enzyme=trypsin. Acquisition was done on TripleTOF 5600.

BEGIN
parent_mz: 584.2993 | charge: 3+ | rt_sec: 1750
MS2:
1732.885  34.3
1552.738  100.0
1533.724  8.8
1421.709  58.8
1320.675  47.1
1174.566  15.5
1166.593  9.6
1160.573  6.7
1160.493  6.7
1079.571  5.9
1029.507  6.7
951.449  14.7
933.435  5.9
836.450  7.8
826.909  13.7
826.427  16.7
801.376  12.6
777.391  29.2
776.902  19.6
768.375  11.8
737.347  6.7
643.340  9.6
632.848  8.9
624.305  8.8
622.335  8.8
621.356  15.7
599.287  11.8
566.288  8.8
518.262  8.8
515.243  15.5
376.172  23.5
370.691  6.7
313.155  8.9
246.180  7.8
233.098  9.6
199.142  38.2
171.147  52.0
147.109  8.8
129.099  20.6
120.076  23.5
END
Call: VVMTGPSKDNTPMFVK (0.99)
Modifications: none
Formula: C77H127N19O23S2
Bonds covered: 10 of 15
Source protein: Glyceraldehyde-3-phosphate dehydrogenase A (gapA, P0A9B4)
Location: 117-132
Species: Escherichia coli
Observed mass: 1749.876 Da
Residues whose order the peaks leave open: G5-P6, T11-F14, V15-K16
Identified fragments: 1552.738 [y14]; 1421.709 [y13]; 171.147 [a2]; 1320.675 [y12]; 199.142 [b2]; 376.172 [PMF internal]; 826.427 [y15 2+]; 951.449 [y8]; 768.375 [y14-NH3 2+]; 233.098 [MT internal]; 1166.593 [y10]; 246.180 [y2]; 836.450 [y7]; 1029.507 [b10]; 933.435 [y8-H2O]; 1079.571 [y9]